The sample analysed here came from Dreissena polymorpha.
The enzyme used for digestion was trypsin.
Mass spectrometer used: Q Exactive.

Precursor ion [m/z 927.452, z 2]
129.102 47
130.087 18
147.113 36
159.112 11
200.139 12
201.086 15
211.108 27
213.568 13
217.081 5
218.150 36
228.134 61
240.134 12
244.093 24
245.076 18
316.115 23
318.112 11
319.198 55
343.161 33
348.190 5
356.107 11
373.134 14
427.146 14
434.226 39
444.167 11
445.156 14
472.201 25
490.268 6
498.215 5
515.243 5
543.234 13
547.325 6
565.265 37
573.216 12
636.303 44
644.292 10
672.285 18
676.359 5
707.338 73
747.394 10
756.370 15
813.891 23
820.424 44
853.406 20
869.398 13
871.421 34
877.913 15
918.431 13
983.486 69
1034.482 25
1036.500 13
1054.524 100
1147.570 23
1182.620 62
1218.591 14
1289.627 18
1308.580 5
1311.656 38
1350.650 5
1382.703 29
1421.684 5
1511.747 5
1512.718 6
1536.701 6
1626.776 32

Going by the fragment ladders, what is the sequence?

Precursor m/z 927.452 at 2+ works out to 1852.889 Da neutral mass.

Here is the y series, read from the C-terminus and starting from water plus a proton (19.018):
y1 147.113: +128.095 = K
y2 218.150: +71.037 = A
y3 319.198: +101.048 = T
y4 434.226: +115.028 = D
y5 565.265: +131.039 = M
y6 636.303: +71.038 = A
y7 707.338: +71.035 = A
y8 820.424: +113.086 = L/I
y9 983.486: +163.062 = Y
y10 1054.524: +71.038 = A
y11 1182.620: +128.096 = K
y12 1311.656: +129.036 = E
y13 1382.703: +71.047 = A
y14 1511.747: +129.044 = E
y15 1626.776: +115.029 = D
Step from the last y ion to MH+: 227.12 = possibly A + R, or L/I + N, or Q + V (order not shown)

Starting from a proton (1.007), the b series reads from the N-terminus:
b2 228.134: +227.127 = possibly A + R, or L/I + N, or Q + V (order not shown)
b3 343.161: +115.027 = D
b4 472.201: +129.040 = E
b5 543.234: +71.033 = A
b6 672.285: +129.051 = E
b8 871.421: +199.136 = possibly A + K (order not shown)
b9 1034.482: +163.061 = Y
b10 1147.570: +113.088 = L/I
b11 1218.591: +71.021 = A
b12 1289.627: +71.036 = A

From these steps alone: <gap 227.127>DEAEKAYLAAMDTAK. Each L may be isoleucine.

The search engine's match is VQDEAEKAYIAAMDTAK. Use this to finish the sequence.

Gap 227.127 -> VQ (227.127)
Peptide mass: 1852.888 Da (calculated).

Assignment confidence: confident
Fragment annotation:
| m/z | ion |
|---|---|
| 147.11 | y(1)+ +K |
| 218.15 | y(2)+ +A |
| 319.20 | y(3)+ +T |
| 434.23 | y(4)+ +D |
| 565.27 | y(5)+ +M |
| 636.30 | y(6)+ +A |
| 707.34 | y(7)+ +A |
| 820.42 | y(8)+ +I |
| 983.49 | y(9)+ +Y |
| 1054.52 | y(10)+ +A |
| 1182.62 | y(11)+ +K |
| 1311.66 | y(12)+ +E |
| 1382.70 | y(13)+ +A |
| 1511.75 | y(14)+ +E |
| 756.37 | y(14)++ |
| 1626.78 | y(15)+ +D |
| 813.89 | y(15)++ |
| 877.91 | y(16)++ +Q |
| 228.13 | b(2)+ +VQ |
| 343.16 | b(3)+ +D |
| 472.20 | b(4)+ +E |
| 543.23 | b(5)+ +A |
| 672.29 | b(6)+ +E |
| 871.42 | b(8)+ +KA |
| 1034.48 | b(9)+ +Y |
| 1147.57 | b(10)+ +I |
| 1218.59 | b(11)+ +A |
| 1289.63 | b(12)+ +A |
| 129.10 | y(1)-H2O+ |
| 130.09 | y(1)-NH3+ |
| 1036.50 | y(10)-H2O+ |
| 869.40 | y(16)-NH3++ |
| 211.11 | b(2)-NH3+ |
| 853.41 | b(8)-H2O+ |
| 200.14 | a(2)+ |
| 515.24 | a(5)+ |
| 644.29 | a(6)+ |
| 918.43 | precursor-H2O++ |
| 201.09 | int. EA |
| 217.08 | int. DT |
| 244.09 | int. QD |
| 245.08 | int. DE |
| 316.12 | int. DEA |
| 318.11 | int. AMD |
| 348.19 | int. AYI |
| 373.13 | int. QDE |
| 445.16 | int. DEAE |